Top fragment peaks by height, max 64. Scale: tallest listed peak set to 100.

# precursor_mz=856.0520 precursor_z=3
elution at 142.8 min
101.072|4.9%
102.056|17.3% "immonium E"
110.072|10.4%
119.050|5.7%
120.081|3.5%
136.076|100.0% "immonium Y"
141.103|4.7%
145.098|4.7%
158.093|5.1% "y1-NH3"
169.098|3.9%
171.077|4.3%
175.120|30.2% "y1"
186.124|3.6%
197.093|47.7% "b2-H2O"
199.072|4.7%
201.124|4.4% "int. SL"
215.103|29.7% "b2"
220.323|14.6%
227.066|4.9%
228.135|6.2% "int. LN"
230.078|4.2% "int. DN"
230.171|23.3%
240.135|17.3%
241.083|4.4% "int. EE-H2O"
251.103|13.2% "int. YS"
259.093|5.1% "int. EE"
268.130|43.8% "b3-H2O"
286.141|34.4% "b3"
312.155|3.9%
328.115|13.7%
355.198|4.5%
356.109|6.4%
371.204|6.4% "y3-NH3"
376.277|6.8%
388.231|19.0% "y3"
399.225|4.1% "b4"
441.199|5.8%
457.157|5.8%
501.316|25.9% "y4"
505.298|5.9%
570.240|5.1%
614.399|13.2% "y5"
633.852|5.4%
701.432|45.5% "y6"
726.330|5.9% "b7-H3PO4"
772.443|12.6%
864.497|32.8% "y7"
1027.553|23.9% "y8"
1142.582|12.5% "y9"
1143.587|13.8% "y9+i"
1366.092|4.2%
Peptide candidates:
1) (+42.01)-ATALS(+79.97)EEELDNEDYYSLLNVR	99%
Mods: acetylation on the N-terminus and phosphorylation on S5
Share of listed intensity explained: 74%
Cleavages seen: 11 of 20
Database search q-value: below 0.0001
Species: Mus musculus
Precursor neutral mass: 2565.134 Da
Residues whose order the peaks leave open: A1-T2, S5-E12, N19-V20

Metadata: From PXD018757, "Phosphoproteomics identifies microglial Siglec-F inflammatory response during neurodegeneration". In terms of species, the sample is from Mus musculus. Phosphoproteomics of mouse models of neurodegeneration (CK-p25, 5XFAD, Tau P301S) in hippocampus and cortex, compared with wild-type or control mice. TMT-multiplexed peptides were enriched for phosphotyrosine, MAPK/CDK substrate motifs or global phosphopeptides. Sample details: method: TMT labelled, phosphopeptide enrichment, LC-MS/MS. Proteins were proteolysed with trypsin. Method used for fragmentation: HCD.